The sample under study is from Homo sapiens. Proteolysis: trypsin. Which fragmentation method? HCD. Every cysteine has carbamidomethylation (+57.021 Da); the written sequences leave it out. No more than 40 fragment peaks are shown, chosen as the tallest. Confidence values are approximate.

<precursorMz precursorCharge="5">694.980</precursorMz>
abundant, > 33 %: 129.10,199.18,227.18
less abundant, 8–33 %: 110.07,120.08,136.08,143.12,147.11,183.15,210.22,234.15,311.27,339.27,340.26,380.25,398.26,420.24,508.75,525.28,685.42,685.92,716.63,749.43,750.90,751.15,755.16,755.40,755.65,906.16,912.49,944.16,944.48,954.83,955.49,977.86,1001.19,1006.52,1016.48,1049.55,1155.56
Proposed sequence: LILISTNGSFIRLIDAFKGVVMHTFGGYANSK isolated at M+1
Probability correct: 0.45
Competing matches: LILISTN[Deamidated]GSFIRLIDAFKGVVMHTFGGYANSK, probability 0.10
Observed mass: 3469.864 Da (M+1 peak)
Assigned peaks (top candidate): {"y_1": 147.11, "y_2": 234.15, "y_28+++": 1006.52, "b_2": 227.18, "b_3": 340.26, "y_1-H2O": 129.10, "a_2": 199.18, "immonium H": 110.07, "immonium F": 120.08, "immonium Y": 136.08}